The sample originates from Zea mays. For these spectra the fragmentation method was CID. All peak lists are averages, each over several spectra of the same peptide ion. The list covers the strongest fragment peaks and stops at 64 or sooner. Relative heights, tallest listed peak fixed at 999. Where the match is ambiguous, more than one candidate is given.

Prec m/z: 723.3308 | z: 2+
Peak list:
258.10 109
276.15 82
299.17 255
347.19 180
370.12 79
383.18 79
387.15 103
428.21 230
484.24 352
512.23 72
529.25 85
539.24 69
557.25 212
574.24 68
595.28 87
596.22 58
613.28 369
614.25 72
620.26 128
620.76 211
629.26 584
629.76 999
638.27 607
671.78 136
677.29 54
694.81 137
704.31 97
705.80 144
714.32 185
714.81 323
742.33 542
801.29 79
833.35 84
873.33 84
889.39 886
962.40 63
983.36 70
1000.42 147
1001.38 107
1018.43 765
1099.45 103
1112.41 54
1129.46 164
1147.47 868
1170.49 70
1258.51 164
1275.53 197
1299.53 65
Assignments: y_2 +EK = 276.15; y_3 +A = 347.19; y_4 +H = 484.24; y_5 +E = 613.28; y_6 +E = 742.33; y_7 +F = 889.39; y_8 +E = 1018.43; y_9 +E = 1147.47; y_9 2+ = 574.24; y_10 +Q = 1275.53; y_10 2+ = 638.27; y_11 2+ +L = 694.81; b_3 +GLQ = 299.17; b_4 +E = 428.21; b_5 +E = 557.25; b_6 +F = 704.31; b_7 +E = 833.35; b_8 +E = 962.40; b_9 +H = 1099.45; b_10 +A = 1170.49; b_11 +E = 1299.53; y_5-H2O = 595.28; y_8-H2O = 1000.42; y_9-H2O = 1129.46; y_10-NH3 = 1258.51; y_10-H2O 2+ = 629.26; y_10-NH3 2+ = 629.76; b_5-H2O = 539.24; a_5 = 529.25; precursor-H2O 2+ = 714.32; precursor-NH3 2+ = 714.81; internal-QE = 258.10; internal-QEE = 387.15
Proposed sequence: GLQEEFEEHAEK
Reliability: secure
PTMs: none
Molecular formula: C62H92N16O24
Calculated mass: 1444.6470 Da
Intensity explained: 87%
Backbone bonds with an ion: 11 of 11
Order not shown by the fragments: none